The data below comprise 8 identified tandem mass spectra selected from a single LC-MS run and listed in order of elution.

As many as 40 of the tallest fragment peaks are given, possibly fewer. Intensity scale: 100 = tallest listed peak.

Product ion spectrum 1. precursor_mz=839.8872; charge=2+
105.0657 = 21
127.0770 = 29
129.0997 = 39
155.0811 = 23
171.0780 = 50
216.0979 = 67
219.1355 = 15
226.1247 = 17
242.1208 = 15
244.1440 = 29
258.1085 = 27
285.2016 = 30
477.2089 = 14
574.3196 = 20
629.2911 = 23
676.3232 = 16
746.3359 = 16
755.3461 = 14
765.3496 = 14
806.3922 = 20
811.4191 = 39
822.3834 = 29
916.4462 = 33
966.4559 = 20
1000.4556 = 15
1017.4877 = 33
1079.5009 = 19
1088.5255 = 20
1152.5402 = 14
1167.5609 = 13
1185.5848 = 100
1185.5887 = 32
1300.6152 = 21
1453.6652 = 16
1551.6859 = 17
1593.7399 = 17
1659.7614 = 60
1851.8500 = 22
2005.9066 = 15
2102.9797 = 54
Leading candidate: SQYDPATSGANSQQPK
Confidence in the match: good
Other possibilities: none
Mass error: +0.2 ppm | Observed mass: 1677.760 Da
Matched peaks:
105.0657 = 21 (unknown)
127.0770 = 29 (unknown)
129.0997 = 39 (unknown)
155.0811 = 23 (unknown)
171.0780 = 50 (unknown)
216.0979 = 67 (b2)
219.1355 = 15 (unknown)
226.1247 = 17 (unknown)
242.1208 = 15 (unknown)
244.1440 = 29 (unknown)
258.1085 = 27 (unknown)
285.2016 = 30 (unknown)
477.2089 = 14 (unknown)
574.3196 = 20 (unknown)
629.2911 = 23 (unknown)
676.3232 = 16 (unknown)
746.3359 = 16 (unknown)
755.3461 = 14 (unknown)
765.3496 = 14 (unknown)
806.3922 = 20 (unknown)
811.4191 = 39 (unknown)
822.3834 = 29 (unknown)
916.4462 = 33 (y9)
966.4559 = 20 (unknown)
1000.4556 = 15 (y10-NH3)
1017.4877 = 33 (y10)
1079.5009 = 19 (unknown)
1088.5255 = 20 (y11)
1152.5402 = 14 (unknown)
1167.5609 = 13 (y12-H2O)
1185.5848 = 100 (y12)
1185.5887 = 32 (unknown)
1300.6152 = 21 (y13)
1453.6652 = 16 (unknown)
1551.6859 = 17 (unknown)
1593.7399 = 17 (unknown)
1659.7614 = 60 (unknown)
1851.8500 = 22 (unknown)
2005.9066 = 15 (unknown)
2102.9797 = 54 (unknown)

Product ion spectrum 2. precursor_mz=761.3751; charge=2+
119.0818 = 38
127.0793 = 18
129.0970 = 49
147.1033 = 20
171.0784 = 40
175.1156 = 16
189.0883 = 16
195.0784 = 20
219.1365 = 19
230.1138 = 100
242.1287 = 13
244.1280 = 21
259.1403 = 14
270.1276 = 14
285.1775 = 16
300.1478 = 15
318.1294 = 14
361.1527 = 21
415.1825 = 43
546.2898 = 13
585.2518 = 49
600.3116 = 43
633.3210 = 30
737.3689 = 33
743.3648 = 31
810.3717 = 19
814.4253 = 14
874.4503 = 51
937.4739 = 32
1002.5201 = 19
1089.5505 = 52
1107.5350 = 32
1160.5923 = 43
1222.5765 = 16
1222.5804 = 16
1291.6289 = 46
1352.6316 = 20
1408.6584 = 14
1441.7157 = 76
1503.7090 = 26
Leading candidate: LWNSFHHPDNVR
Confidence in the match: good
Other possibilities: none
Mass error: +5.5 ppm | Observed mass: 1520.736 Da
Matched peaks:
119.0818 = 38 (unknown)
127.0793 = 18 (unknown)
129.0970 = 49 (unknown)
147.1033 = 20 (unknown)
171.0784 = 40 (unknown)
175.1156 = 16 (y1)
189.0883 = 16 (unknown)
195.0784 = 20 (unknown)
219.1365 = 19 (unknown)
230.1138 = 100 (unknown)
242.1287 = 13 (unknown)
244.1280 = 21 (unknown)
259.1403 = 14 (unknown)
270.1276 = 14 (unknown)
285.1775 = 16 (unknown)
300.1478 = 15 (unknown)
318.1294 = 14 (unknown)
361.1527 = 21 (unknown)
415.1825 = 43 (unknown)
546.2898 = 13 (unknown)
585.2518 = 49 (unknown)
600.3116 = 43 (y5)
633.3210 = 30 (unknown)
737.3689 = 33 (y6)
743.3648 = 31 (unknown)
810.3717 = 19 (unknown)
814.4253 = 14 (unknown)
874.4503 = 51 (unknown)
937.4739 = 32 (unknown)
1002.5201 = 19 (unknown)
1089.5505 = 52 (unknown)
1107.5350 = 32 (unknown)
1160.5923 = 43 (unknown)
1222.5765 = 16 (y10)
1222.5804 = 16 (unknown)
1291.6289 = 46 (unknown)
1352.6316 = 20 (unknown)
1408.6584 = 14 (y11)
1441.7157 = 76 (unknown)
1503.7090 = 26 (unknown)

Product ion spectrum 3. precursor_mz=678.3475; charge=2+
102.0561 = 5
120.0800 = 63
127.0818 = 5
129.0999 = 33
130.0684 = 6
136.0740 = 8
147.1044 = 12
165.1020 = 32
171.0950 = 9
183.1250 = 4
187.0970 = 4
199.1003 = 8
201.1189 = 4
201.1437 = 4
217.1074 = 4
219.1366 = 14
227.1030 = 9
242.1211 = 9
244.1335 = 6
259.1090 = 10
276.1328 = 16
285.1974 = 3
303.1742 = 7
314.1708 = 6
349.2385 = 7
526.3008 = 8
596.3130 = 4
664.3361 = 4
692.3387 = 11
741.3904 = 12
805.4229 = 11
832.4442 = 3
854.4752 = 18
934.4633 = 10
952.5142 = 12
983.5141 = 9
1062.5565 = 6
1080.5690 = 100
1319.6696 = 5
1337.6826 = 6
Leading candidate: FQPELSQHLEK
Confidence in the match: good
Other possibilities: none
Mass error: -5.7 ppm | Observed mass: 1354.680 Da
Matched peaks:
102.0561 = 5 (imm E)
120.0800 = 63 (imm F)
127.0818 = 5 (unknown)
129.0999 = 33 (unknown)
130.0684 = 6 (unknown)
136.0740 = 8 (unknown)
147.1044 = 12 (unknown)
165.1020 = 32 (unknown)
171.0950 = 9 (unknown)
183.1250 = 4 (unknown)
187.0970 = 4 (unknown)
199.1003 = 8 (unknown)
201.1189 = 4 (unknown)
201.1437 = 4 (unknown)
217.1074 = 4 (unknown)
219.1366 = 14 (unknown)
227.1030 = 9 (PE internal)
242.1211 = 9 (unknown)
244.1335 = 6 (unknown)
259.1090 = 10 (b2-NH3)
276.1328 = 16 (b2)
285.1974 = 3 (unknown)
303.1742 = 7 (unknown)
314.1708 = 6 (unknown)
349.2385 = 7 (unknown)
526.3008 = 8 (y4)
596.3130 = 4 (y10-NH3++)
664.3361 = 4 (unknown)
692.3387 = 11 (PELSQH internal)
741.3904 = 12 (y6)
805.4229 = 11 (unknown)
832.4442 = 3 (unknown)
854.4752 = 18 (y7)
934.4633 = 10 (unknown)
952.5142 = 12 (unknown)
983.5141 = 9 (y8)
1062.5565 = 6 (unknown)
1080.5690 = 100 (y9)
1319.6696 = 5 (unknown)
1337.6826 = 6 (unknown)

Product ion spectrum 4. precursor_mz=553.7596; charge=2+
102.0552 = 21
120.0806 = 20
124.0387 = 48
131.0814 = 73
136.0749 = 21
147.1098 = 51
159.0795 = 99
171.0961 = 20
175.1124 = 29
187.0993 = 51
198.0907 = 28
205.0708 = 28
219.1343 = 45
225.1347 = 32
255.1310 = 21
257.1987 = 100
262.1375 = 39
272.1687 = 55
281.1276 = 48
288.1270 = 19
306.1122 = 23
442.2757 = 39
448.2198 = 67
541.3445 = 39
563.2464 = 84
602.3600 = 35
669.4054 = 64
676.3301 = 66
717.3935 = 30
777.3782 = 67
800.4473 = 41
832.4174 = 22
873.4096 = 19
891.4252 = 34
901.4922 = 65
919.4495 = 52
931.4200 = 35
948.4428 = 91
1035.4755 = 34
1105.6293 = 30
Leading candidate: ASGNTLDWDK
Confidence in the match: firm
Other possibilities: none
Mass error: +0.6 ppm | Observed mass: 1105.505 Da
Matched peaks:
102.0552 = 21 (unknown)
120.0806 = 20 (unknown)
124.0387 = 48 (unknown)
131.0814 = 73 (a2)
136.0749 = 21 (unknown)
147.1098 = 51 (unknown)
159.0795 = 99 (unknown)
171.0961 = 20 (unknown)
175.1124 = 29 (unknown)
187.0993 = 51 (unknown)
198.0907 = 28 (unknown)
205.0708 = 28 (unknown)
219.1343 = 45 (unknown)
225.1347 = 32 (unknown)
255.1310 = 21 (unknown)
257.1987 = 100 (unknown)
262.1375 = 39 (y2)
272.1687 = 55 (unknown)
281.1276 = 48 (unknown)
288.1270 = 19 (unknown)
306.1122 = 23 (unknown)
442.2757 = 39 (unknown)
448.2198 = 67 (y3)
541.3445 = 39 (unknown)
563.2464 = 84 (y4)
602.3600 = 35 (unknown)
669.4054 = 64 (unknown)
676.3301 = 66 (y5)
717.3935 = 30 (unknown)
777.3782 = 67 (y6)
800.4473 = 41 (unknown)
832.4174 = 22 (unknown)
873.4096 = 19 (y7-H2O)
891.4252 = 34 (y7)
901.4922 = 65 (unknown)
919.4495 = 52 (unknown)
931.4200 = 35 (y8-NH3)
948.4428 = 91 (y8)
1035.4755 = 34 (y9)
1105.6293 = 30 (unknown)

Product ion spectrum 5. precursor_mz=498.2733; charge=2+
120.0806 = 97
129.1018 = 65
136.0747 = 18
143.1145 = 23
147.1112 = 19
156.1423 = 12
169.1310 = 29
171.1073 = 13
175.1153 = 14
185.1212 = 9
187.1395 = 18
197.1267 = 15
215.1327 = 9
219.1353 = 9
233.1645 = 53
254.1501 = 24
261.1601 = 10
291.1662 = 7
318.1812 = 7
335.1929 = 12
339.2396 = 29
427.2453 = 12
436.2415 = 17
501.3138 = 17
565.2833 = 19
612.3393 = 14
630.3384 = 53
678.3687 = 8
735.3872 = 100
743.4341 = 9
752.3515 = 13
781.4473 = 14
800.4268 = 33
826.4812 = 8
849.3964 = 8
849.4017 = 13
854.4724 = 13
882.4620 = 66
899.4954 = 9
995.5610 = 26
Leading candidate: IFGIETTSK
Confidence in the match: firm
Other possibilities: none
Mass error: -1.5 ppm | Observed mass: 994.532 Da
Matched peaks:
120.0806 = 97 (imm F)
129.1018 = 65 (y1-H2O)
136.0747 = 18 (unknown)
143.1145 = 23 (unknown)
147.1112 = 19 (y1)
156.1423 = 12 (unknown)
169.1310 = 29 (unknown)
171.1073 = 13 (unknown)
175.1153 = 14 (unknown)
185.1212 = 9 (unknown)
187.1395 = 18 (unknown)
197.1267 = 15 (unknown)
215.1327 = 9 (unknown)
219.1353 = 9 (unknown)
233.1645 = 53 (a2)
254.1501 = 24 (unknown)
261.1601 = 10 (b2)
291.1662 = 7 (unknown)
318.1812 = 7 (b3)
335.1929 = 12 (y3)
339.2396 = 29 (unknown)
427.2453 = 12 (unknown)
436.2415 = 17 (y4)
501.3138 = 17 (unknown)
565.2833 = 19 (y5)
612.3393 = 14 (unknown)
630.3384 = 53 (unknown)
678.3687 = 8 (y6)
735.3872 = 100 (y7)
743.4341 = 9 (unknown)
752.3515 = 13 (unknown)
781.4473 = 14 (unknown)
800.4268 = 33 (unknown)
826.4812 = 8 (unknown)
849.3964 = 8 (unknown)
849.4017 = 13 (unknown)
854.4724 = 13 (unknown)
882.4620 = 66 (y8)
899.4954 = 9 (unknown)
995.5610 = 26 (unknown)

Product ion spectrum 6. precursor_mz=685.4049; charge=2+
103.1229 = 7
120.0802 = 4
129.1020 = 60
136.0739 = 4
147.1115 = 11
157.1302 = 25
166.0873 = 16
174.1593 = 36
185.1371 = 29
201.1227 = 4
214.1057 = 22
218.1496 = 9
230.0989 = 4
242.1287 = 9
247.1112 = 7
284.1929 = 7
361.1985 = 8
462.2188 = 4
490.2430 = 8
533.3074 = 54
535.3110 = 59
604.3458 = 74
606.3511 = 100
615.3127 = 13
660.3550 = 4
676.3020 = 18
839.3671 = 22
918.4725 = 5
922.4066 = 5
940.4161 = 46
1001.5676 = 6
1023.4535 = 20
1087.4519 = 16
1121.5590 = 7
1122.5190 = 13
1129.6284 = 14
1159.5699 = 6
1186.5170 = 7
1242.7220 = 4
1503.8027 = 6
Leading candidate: KLQINLVVEDAK
Confidence in the match: good
Other possibilities: none
Mass error: -1.8 ppm | Observed mass: 1368.795 Da
Matched peaks:
103.1229 = 7 (unknown)
120.0802 = 4 (unknown)
129.1020 = 60 (y1-H2O)
136.0739 = 4 (unknown)
147.1115 = 11 (y1)
157.1302 = 25 (unknown)
166.0873 = 16 (unknown)
174.1593 = 36 (unknown)
185.1371 = 29 (unknown)
201.1227 = 4 (y2-NH3)
214.1057 = 22 (unknown)
218.1496 = 9 (y2)
230.0989 = 4 (unknown)
242.1287 = 9 (unknown)
247.1112 = 7 (unknown)
284.1929 = 7 (unknown)
361.1985 = 8 (unknown)
462.2188 = 4 (y4)
490.2430 = 8 (unknown)
533.3074 = 54 (unknown)
535.3110 = 59 (unknown)
604.3458 = 74 (unknown)
606.3511 = 100 (unknown)
615.3127 = 13 (unknown)
660.3550 = 4 (y6)
676.3020 = 18 (unknown)
839.3671 = 22 (unknown)
918.4725 = 5 (unknown)
922.4066 = 5 (unknown)
940.4161 = 46 (unknown)
1001.5676 = 6 (unknown)
1023.4535 = 20 (unknown)
1087.4519 = 16 (unknown)
1121.5590 = 7 (unknown)
1122.5190 = 13 (unknown)
1129.6284 = 14 (unknown)
1159.5699 = 6 (unknown)
1186.5170 = 7 (unknown)
1242.7220 = 4 (unknown)
1503.8027 = 6 (unknown)

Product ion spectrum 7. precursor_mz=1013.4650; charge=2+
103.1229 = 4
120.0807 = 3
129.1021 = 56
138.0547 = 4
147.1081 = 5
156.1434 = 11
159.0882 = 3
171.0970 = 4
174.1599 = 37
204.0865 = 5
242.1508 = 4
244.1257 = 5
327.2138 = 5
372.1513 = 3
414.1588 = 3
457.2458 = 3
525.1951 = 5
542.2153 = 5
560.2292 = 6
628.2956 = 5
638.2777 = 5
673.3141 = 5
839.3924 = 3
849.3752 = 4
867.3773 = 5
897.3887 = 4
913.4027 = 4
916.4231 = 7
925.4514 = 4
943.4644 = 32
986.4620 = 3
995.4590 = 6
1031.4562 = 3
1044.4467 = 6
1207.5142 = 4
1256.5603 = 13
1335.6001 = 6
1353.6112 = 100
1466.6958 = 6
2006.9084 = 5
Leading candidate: TSAGNELPPQDSEGWFYK
Confidence in the match: good
Other possibilities: none
Mass error: +1.9 ppm | Observed mass: 2024.915 Da
Matched peaks:
103.1229 = 4 (unknown)
120.0807 = 3 (imm F)
129.1021 = 56 (y1-H2O)
138.0547 = 4 (unknown)
147.1081 = 5 (unknown)
156.1434 = 11 (unknown)
159.0882 = 3 (unknown)
171.0970 = 4 (unknown)
174.1599 = 37 (unknown)
204.0865 = 5 (unknown)
242.1508 = 4 (unknown)
244.1257 = 5 (unknown)
327.2138 = 5 (unknown)
372.1513 = 3 (AGNE internal)
414.1588 = 3 (b5-NH3)
457.2458 = 3 (y3)
525.1951 = 5 (unknown)
542.2153 = 5 (b6-H2O)
560.2292 = 6 (b6)
628.2956 = 5 (unknown)
638.2777 = 5 (unknown)
673.3141 = 5 (b7)
839.3924 = 3 (unknown)
849.3752 = 4 (unknown)
867.3773 = 5 (unknown)
897.3887 = 4 (unknown)
913.4027 = 4 (unknown)
916.4231 = 7 (y7)
925.4514 = 4 (unknown)
943.4644 = 32 (unknown)
986.4620 = 3 (unknown)
995.4590 = 6 (unknown)
1031.4562 = 3 (y8)
1044.4467 = 6 (unknown)
1207.5142 = 4 (unknown)
1256.5603 = 13 (y10)
1335.6001 = 6 (y11-H2O)
1353.6112 = 100 (y11)
1466.6958 = 6 (y12)
2006.9084 = 5 (unknown)

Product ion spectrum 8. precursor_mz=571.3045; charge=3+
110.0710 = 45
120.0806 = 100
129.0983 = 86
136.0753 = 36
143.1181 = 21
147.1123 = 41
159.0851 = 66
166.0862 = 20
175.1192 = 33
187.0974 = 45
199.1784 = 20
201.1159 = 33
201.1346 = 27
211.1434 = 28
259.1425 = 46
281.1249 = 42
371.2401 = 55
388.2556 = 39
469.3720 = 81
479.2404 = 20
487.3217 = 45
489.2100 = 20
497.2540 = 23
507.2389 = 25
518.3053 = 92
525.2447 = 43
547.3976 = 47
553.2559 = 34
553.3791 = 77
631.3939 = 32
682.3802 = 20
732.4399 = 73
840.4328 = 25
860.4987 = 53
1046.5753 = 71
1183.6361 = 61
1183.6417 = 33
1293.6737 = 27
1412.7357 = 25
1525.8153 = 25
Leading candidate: ADLTQHWQTIFPVR
Confidence in the match: firm
Other possibilities: none
Mass error: +4.4 ppm | Observed mass: 1710.892 Da
Matched peaks:
110.0710 = 45 (imm H)
120.0806 = 100 (imm F)
129.0983 = 86 (unknown)
136.0753 = 36 (unknown)
143.1181 = 21 (unknown)
147.1123 = 41 (unknown)
159.0851 = 66 (unknown)
166.0862 = 20 (unknown)
175.1192 = 33 (y1)
187.0974 = 45 (unknown)
199.1784 = 20 (unknown)
201.1159 = 33 (unknown)
201.1346 = 27 (unknown)
211.1434 = 28 (unknown)
259.1425 = 46 (unknown)
281.1249 = 42 (unknown)
371.2401 = 55 (y3)
388.2556 = 39 (unknown)
469.3720 = 81 (unknown)
479.2404 = 20 (unknown)
487.3217 = 45 (unknown)
489.2100 = 20 (unknown)
497.2540 = 23 (unknown)
507.2389 = 25 (unknown)
518.3053 = 92 (y4)
525.2447 = 43 (unknown)
547.3976 = 47 (unknown)
553.2559 = 34 (unknown)
553.3791 = 77 (unknown)
631.3939 = 32 (y5)
682.3802 = 20 (unknown)
732.4399 = 73 (y6)
840.4328 = 25 (unknown)
860.4987 = 53 (y7)
1046.5753 = 71 (y8)
1183.6361 = 61 (y9)
1183.6417 = 33 (unknown)
1293.6737 = 27 (y10-H2O)
1412.7357 = 25 (y11)
1525.8153 = 25 (y12)

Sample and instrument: The digesting enzyme was trypsin.